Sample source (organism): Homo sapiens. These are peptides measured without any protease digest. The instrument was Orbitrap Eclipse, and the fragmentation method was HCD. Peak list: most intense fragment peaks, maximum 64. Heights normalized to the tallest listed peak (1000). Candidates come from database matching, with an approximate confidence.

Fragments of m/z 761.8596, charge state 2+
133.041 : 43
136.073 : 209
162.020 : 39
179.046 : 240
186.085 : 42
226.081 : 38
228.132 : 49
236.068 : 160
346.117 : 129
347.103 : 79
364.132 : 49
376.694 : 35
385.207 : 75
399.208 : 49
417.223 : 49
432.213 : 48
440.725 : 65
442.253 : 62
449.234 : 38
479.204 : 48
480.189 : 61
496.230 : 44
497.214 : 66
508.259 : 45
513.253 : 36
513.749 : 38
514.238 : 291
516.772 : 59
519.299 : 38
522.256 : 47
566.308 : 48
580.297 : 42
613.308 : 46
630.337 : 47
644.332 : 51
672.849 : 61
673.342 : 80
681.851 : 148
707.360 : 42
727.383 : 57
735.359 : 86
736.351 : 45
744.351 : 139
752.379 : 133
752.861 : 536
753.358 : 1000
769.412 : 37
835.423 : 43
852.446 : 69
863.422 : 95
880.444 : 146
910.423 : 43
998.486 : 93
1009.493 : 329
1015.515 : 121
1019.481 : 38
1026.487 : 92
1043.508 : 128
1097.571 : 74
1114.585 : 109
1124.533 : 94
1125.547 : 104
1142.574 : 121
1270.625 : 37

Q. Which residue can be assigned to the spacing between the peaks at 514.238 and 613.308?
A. Peak-to-peak difference 99.070; matches valine (V), residue mass 99.068.

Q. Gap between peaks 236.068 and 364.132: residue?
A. That is a gap of 128.064, so it matches glutamine (Q) (residue mass 128.059).

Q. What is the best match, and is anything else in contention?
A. QNRDVRQYVQGC[+57.0215] (99%)

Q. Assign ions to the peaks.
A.
Imm-Y	136.073
y1	179.046
b2-NH3	226.081
y2	236.068
y3-H2O	346.117
y3-NH3	347.103
y3	364.132
b6-NH3²⁺	376.694
b6²⁺	385.207
b3	399.208
b7-NH3²⁺	440.725
b7²⁺	449.234
b4-H2O	496.230
b4-NH3	497.214
b4	514.238
b8-NH3²⁺	522.256
b9²⁺	580.297
b5	613.308
b10²⁺	644.332
b11²⁺	672.849
b6-NH3	752.379
precursor-H2O²⁺	752.861
precursor-NH3²⁺	753.358
b6	769.412
b7-NH3	880.444
y7	910.423
y8	1009.493
b8-NH3	1043.508
y9	1124.533
b9-NH3	1142.574
b10-NH3	1270.625